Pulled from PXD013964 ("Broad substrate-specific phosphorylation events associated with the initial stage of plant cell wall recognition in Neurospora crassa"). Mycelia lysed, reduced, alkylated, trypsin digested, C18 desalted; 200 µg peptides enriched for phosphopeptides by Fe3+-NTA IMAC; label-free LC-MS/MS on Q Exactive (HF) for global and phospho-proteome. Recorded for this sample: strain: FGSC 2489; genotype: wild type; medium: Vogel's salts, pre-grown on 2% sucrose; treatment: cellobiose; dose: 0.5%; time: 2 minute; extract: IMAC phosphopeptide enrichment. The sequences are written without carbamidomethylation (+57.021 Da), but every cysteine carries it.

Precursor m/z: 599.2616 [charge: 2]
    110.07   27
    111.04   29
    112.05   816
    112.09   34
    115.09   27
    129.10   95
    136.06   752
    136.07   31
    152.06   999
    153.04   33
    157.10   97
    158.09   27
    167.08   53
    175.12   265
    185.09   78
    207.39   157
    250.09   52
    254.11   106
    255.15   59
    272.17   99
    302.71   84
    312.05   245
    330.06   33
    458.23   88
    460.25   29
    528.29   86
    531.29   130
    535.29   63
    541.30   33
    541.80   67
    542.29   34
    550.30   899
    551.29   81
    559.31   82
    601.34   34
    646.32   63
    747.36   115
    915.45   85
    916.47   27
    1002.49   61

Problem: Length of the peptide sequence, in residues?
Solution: Residues: 11.

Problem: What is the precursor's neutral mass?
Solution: 1196.509 Da = 2 × (m/z − 1.00728).

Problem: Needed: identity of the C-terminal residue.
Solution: Residue: arginine (R).

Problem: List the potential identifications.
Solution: PSS[+79.9663]VTDATSPR
ID confidence: 95%

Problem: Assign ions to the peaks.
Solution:
- R-NH3 immonium, 112.09
- a2, 157.10
- y1-NH3, 158.09
- b2-H2O, 167.08
- y1, 175.12
- b2, 185.09
- b3-H3PO4, 254.11
- y2-NH3, 255.15
- y2, 272.17
- y9-H3PO4++, 458.23
- y4, 460.25
- y5, 531.29
- y6, 646.32
- y7, 747.36
- y9-H3PO4, 915.45
- y9-H3PO4 13C, 916.47
- y10-H3PO4, 1002.49

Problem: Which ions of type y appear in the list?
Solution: y1, y2, y4, y5, y6 and y7.

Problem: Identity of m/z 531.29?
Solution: The annotation at m/z 531.29 is y5, which stands for the last 5 residues (ATSPR), charge 1+.

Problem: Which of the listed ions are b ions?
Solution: b2.